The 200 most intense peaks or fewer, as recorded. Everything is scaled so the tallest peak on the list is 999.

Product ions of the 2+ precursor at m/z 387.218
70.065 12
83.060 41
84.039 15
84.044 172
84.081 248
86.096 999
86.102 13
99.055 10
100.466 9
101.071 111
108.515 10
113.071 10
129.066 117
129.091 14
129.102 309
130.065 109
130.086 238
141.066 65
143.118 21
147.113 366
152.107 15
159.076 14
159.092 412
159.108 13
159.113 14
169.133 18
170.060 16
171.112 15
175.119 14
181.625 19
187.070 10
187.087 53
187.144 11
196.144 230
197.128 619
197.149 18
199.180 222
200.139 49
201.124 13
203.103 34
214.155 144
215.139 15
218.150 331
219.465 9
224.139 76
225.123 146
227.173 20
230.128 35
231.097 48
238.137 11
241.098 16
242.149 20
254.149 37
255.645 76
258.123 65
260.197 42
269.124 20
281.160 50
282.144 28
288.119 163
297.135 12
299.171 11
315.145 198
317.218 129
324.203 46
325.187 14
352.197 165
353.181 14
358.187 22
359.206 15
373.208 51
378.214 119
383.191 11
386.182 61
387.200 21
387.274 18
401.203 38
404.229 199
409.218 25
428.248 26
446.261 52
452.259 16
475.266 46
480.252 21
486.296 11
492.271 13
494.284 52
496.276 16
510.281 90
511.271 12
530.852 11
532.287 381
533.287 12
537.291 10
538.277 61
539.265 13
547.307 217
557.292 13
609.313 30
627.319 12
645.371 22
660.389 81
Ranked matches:
1. QLGAWAK	very high, 99%
Modified residues: none
Explained intensity: 63%
Bond coverage: 6 of 6
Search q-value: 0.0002
Measured neutral mass: 772.421 Da
Stretches of unproven order: none
Interpreted peaks:
  147.113 y1
  218.150 y2
  404.229 y3
  475.266 y4
  238.137 y4++
  532.287 y5
  645.371 y6
  242.149 b2
  299.171 b3
  627.319 b6
  129.102 y1-H2O
  130.086 y1-NH3
  200.139 y2-H2O
  201.124 y2-NH3
  224.139 b2-H2O
  225.123 b2-NH3
  281.160 b3-H2O
  282.144 b3-NH3
  352.197 b4-H2O
  353.181 b4-NH3
  538.277 b5-H2O
  539.265 b5-NH3
  609.313 b6-H2O
  101.071 a1
  214.155 a2
  378.214 p-H2O++
  129.066 int(GA)
  143.118 int(LG-CO)
  171.112 int(LG)
  230.128 int(AW-CO)
  258.123 int(AW)
  315.145 int(GAW)
  386.182 int(GAWA)
  84.044 imm Q-NH3
  84.081 imm K-NH3
  86.096 imm L/I
  159.092 imm W
  533.287 y5 iso1

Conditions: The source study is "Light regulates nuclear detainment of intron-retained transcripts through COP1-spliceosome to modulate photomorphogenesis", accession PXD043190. Species of origin: Arabidopsis thaliana. Conditions of this sample: genotype: DCS3 overexpression (HA tag); treatment: immunoprecipitation bait DCS3 (HA tag). The proteins were cleaved with trypsin. Spectra were recorded on Orbitrap Fusion using HCD fragmentation.